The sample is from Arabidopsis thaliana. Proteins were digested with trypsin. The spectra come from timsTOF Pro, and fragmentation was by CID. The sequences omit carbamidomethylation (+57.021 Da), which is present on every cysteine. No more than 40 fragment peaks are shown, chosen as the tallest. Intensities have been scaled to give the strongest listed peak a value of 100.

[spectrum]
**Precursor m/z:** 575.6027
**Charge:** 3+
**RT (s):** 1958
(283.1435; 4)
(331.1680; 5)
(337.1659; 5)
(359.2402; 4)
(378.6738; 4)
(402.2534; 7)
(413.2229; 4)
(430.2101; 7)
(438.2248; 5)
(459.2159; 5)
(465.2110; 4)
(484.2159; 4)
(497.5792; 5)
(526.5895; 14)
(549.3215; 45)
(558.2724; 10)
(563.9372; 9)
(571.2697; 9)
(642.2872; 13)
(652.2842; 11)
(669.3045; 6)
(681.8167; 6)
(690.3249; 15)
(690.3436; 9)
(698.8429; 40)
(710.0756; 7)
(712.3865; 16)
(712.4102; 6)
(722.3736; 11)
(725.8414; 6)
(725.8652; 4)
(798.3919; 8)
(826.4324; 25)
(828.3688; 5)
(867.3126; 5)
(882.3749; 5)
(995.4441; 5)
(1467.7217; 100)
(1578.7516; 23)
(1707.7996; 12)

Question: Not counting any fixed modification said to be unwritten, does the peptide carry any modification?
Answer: Modifications to report: none.

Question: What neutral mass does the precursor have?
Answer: 1723.786 Da. Working: subtract the proton mass 1.00728 from the m/z, then multiply by 3.

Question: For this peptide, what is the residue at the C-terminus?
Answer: R (arginine).

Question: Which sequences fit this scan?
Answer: EQASRDPDNYFNIR
Confidence: 99%

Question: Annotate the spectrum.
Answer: 402.2534: y3+, 430.2101: internal ASRD, 549.3215: y4+, 669.3045: b6-H2O+, 690.3249: y11-NH3++, 698.8429: y11++, 712.3865: y5+, 725.8414: y12-NH3++, 798.3919: y13++, 826.4324: y6+, 882.3749: b8-NH3+, 1467.7217: y12+, 1578.7516: y13-NH3+

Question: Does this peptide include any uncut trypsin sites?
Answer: It contains 1, located after R5.

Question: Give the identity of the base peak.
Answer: What appears at m/z 1467.7217 is y12+, namely the last 12 residues (ASRDPDNYFNIR), charge 1+.

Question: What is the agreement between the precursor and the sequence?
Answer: Calculation gives m/z 575.6044, hence an error of -3.0 ppm.